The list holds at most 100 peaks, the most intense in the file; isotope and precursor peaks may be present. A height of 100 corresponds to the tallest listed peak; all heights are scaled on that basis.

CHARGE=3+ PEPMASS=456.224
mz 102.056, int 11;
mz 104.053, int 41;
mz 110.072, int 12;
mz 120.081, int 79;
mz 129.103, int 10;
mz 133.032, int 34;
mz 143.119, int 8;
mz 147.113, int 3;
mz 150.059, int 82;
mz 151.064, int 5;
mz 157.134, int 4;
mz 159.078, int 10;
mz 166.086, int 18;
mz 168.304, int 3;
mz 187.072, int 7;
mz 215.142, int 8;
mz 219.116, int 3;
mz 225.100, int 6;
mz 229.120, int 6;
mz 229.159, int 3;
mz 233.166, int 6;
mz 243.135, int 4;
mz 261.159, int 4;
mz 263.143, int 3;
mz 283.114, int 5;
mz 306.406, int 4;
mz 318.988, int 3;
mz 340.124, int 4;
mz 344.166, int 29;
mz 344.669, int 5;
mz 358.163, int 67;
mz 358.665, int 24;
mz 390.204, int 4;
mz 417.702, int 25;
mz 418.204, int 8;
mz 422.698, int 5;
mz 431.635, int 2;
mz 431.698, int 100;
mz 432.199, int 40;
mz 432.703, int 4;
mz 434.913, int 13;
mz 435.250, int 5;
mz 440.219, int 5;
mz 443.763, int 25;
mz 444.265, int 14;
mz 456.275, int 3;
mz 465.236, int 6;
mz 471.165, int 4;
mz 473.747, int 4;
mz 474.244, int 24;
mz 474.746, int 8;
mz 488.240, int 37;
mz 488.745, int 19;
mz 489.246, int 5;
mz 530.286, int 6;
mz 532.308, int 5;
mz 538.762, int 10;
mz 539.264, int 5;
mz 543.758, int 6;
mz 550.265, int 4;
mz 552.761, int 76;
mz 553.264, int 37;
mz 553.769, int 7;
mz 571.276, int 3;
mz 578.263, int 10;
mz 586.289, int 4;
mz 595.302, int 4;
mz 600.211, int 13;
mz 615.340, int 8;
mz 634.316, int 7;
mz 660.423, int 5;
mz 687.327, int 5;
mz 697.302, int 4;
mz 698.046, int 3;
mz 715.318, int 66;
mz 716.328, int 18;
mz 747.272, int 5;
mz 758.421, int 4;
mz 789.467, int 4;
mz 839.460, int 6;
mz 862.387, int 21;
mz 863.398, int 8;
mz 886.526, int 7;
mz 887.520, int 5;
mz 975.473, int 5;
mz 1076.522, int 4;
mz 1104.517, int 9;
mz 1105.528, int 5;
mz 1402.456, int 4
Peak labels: 150.059 -> y1 | 263.143 -> y2 | 578.263 -> b4 | 715.318 -> b5 | 358.163 -> b5^2+ | 862.387 -> b6 | 431.698 -> b6^2+ | 975.473 -> b7 | 488.240 -> b7^2+ | 1104.517 -> b8 | 552.761 -> b8^2+ | 697.302 -> b5-H2O | 543.758 -> b8-H2O^2+ | 102.056 -> a1 | 550.265 -> a4 | 687.327 -> a5 | 1076.522 -> a8 | 215.142 -> IE-CO internal | 233.166 -> FI-CO internal | 243.135 -> IE internal | 261.159 -> FI internal | 390.204 -> FIE internal | 104.053 -> imm(M) | 110.072 -> imm(H) | 120.081 -> imm(F) | 151.064 -> y1 isotope | 358.665 -> b5^2+ isotope | 432.199 -> b6^2+ isotope | 432.703 -> b6^2+ 2nd isotope | 488.745 -> b7^2+ isotope | 489.246 -> b7^2+ 2nd isotope | 553.264 -> b8^2+ isotope | 553.769 -> b8^2+ 2nd isotope | 863.398 -> b6 isotope | 1105.528 -> b8 isotope
ID: EREYHFIEIM
Estimated confidence: firm
PTMs: none
Share of listed intensity explained: 65%
Backbone bonds with an ion: 6 of 9
Measured neutral mass: 1365.650 Da
Cleavage: one end was not made by the enzyme
Order not shown by the fragments: E1-Y4

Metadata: The biological material was derived from Desulfofundulus sp. TPOSR. Sample conditions: strain: TPOSR (DSM 110707); genome: GCF_011393055.1; material: cells; treatment: methanol (20 mM) as electron donor; time: mid-exponential phase. Protease: trypsin. The instrument in this experiment was Orbitrap Exploris 480; ions were fragmented by HCD.